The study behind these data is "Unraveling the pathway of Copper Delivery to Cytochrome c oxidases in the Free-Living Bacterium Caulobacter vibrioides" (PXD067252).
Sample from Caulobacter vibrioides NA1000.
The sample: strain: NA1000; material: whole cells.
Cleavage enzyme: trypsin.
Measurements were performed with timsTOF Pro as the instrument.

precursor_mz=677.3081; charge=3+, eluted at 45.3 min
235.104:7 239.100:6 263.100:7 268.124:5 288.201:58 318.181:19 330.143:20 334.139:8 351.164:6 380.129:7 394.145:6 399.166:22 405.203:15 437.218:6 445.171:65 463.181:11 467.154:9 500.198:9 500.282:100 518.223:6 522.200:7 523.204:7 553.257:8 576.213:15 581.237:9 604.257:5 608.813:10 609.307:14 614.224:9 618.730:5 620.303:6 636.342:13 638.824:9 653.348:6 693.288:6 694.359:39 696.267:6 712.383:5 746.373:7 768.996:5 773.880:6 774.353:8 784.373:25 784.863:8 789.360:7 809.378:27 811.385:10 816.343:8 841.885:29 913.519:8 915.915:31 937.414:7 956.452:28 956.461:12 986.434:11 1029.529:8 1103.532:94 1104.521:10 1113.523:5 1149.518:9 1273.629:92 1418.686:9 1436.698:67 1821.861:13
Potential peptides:
- EAFDMYGIFFDGHPDLR | 99%
Modifications: none
Molecular formula: C94H128N22O27S
Calculated monoisotopic mass: 2028.9040 Da
Precursor error: -0.8 ppm
Matched intensity: 65%
Protein: NADH-quinone oxidoreductase subunit C (nuoC, Q9A6X2)
Protein's organism: Caulobacter vibrioides
Neutral mass: 2028.902 Da
Order not shown by the fragments: E1-F3, G12-H13, P14-D15, L16-R17
What each peak is:
235.104 7 ?
239.100 6 ?
263.100 7 ?
268.124 5 ?
288.201 58 y2
318.181 19 internal GIF
330.143 20 b3-H2O
334.139 8 internal AFD
351.164 6 ?
380.129 7 ?
394.145 6 internal FDM
399.166 22 ?
405.203 15 y7++
437.218 6 ?
445.171 65 b4-H2O
463.181 11 b4
467.154 9 ?
500.198 9 ?
500.282 100 y4
518.223 6 ?
522.200 7 ?
523.204 7 ?
553.257 8 ?
576.213 15 b5-H2O
581.237 9 ?
604.257 5 ?
608.813 10 y10++
609.307 14 ?
614.224 9 ?
618.730 5 ?
620.303 6 y5-NH3
636.342 13 ?
638.824 9 ?
653.348 6 ?
693.288 6 ?
694.359 39 y6
696.267 6 ?
712.383 5 ?
746.373 7 ?
768.996 5 ?
773.880 6 ?
774.353 8 ?
784.373 25 y13++
784.863 8 ?
789.360 7 ?
809.378 27 y7
811.385 10 ?
816.343 8 ?
841.885 29 y14++
913.519 8 ?
915.915 31 ?
937.414 7 ?
956.452 28 ?
956.461 12 y8
986.434 11 ?
1029.529 8 ?
1103.532 94 y9
1104.521 10 ?
1113.523 5 ?
1149.518 9 ?
1273.629 92 y11
1418.686 9 y12-H2O
1436.698 67 y12
1821.861 13 ?